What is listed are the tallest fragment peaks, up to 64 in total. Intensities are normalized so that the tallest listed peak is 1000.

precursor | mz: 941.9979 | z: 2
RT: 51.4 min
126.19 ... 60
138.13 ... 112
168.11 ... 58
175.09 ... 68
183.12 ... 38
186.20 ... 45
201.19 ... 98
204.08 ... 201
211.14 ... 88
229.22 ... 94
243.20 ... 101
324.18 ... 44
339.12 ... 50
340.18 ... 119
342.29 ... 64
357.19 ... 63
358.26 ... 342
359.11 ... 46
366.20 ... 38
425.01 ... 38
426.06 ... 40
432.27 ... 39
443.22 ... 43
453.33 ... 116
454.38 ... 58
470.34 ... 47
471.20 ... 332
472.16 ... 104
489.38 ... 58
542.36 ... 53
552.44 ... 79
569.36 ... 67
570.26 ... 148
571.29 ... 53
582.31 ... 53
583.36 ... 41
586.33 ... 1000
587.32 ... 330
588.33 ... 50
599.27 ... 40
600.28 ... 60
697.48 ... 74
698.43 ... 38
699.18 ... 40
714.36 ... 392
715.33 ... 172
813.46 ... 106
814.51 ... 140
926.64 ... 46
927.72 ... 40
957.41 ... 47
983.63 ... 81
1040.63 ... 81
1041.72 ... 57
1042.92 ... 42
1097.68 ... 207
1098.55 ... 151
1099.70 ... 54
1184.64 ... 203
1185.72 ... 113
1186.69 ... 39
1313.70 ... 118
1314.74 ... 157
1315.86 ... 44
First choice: RGGSLPSRHQTHGSHLR, probability 0.90
Molecular formula: C77H127N33O23; Matched intensity: 23%; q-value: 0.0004; Organism: Homo sapiens; Precursor neutral mass: 1881.981 Da; Residues the ladder does not order: R1-S4, P6-H12, G13-L16
Fragment assignments: 175.09 is y1, 186.20 is a2, 243.20 is a3, 340.18 is b4-H2O, 358.26 is b4, 359.11 is b4 iso1, 443.22 is a5, 453.33 is b5-H2O, 471.20 is b5, 472.16 is b5 iso1, 552.44 is y5-NH3, 569.36 is y5, 1314.74 is b12

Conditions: Species: Homo sapiens. Sample details: material: cerebrospinal fluid; time: first demyelinating attack. Digestion: trypsin. MS instrument: Orbitrap Fusion. Fragment masses are of low resolution, good to about 0.5 m/z.